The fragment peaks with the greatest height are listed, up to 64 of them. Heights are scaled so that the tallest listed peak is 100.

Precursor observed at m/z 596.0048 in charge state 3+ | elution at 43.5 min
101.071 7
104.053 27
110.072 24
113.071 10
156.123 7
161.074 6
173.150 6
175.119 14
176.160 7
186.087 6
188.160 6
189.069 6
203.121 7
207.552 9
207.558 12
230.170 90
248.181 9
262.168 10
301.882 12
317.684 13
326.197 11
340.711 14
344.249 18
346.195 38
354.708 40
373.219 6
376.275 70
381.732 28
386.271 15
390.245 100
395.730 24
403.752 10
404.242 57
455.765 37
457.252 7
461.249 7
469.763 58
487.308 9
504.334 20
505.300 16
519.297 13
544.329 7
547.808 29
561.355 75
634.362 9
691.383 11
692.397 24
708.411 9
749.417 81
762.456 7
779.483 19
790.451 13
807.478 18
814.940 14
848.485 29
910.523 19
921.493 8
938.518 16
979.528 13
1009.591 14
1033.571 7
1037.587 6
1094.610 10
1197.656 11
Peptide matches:
1. [TMT6plex]-RHQGVMVGMGQK[TMT6plex] [near certain]
Molecular formula: C70[13C]8H134N22[15N]2O19S2; Error: +1.0 ppm; Share of listed intensity explained: 72%; Termini: one end was not made by the enzyme; Stretches of unproven order: none
Annotated peaks: 101.071 = Q immonium, 104.053 = M immonium, 110.072 = H immonium, 161.074 = int. GM-CO, 186.087 = int. QG, 189.069 = int. GM, 230.170 = tag ion, 262.168 = b2++, 317.684 = b3-NH3++, 326.197 = b3++, 346.195 = b4-NH3++, 354.708 = b4++, 376.275 = y1, 386.271 = b1, 395.730 = b5-NH3++, 404.242 = b5++, 461.249 = b6-NH3++, 469.763 = b6++, 487.308 = y2-NH3, 504.334 = y2, 519.297 = b7++, 544.329 = y3-NH3, 547.808 = b8++, 561.355 = y3, 634.362 = b3-NH3, 691.383 = b4-NH3, 692.397 = y4, 708.411 = b4, 749.417 = y5, 779.483 = a5, 790.451 = b5-NH3, 807.478 = b5, 848.485 = y6, 910.523 = a6, 921.493 = b6-NH3, 938.518 = b6, 979.528 = y7, 1009.591 = a7, 1037.587 = b7, 1094.610 = b8

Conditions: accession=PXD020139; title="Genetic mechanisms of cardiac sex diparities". Organism of origin: Mus musculus. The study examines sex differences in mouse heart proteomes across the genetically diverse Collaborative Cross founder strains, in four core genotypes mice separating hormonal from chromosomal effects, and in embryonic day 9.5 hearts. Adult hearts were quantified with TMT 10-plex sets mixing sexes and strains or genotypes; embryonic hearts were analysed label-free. Conditions of this sample: material: heart; mixed conditions: sexes and strains or genotypes in one TMT set; fraction: 3. The digestion used trypsin. MS instrument: Q Exactive HF | fragmentation: HCD.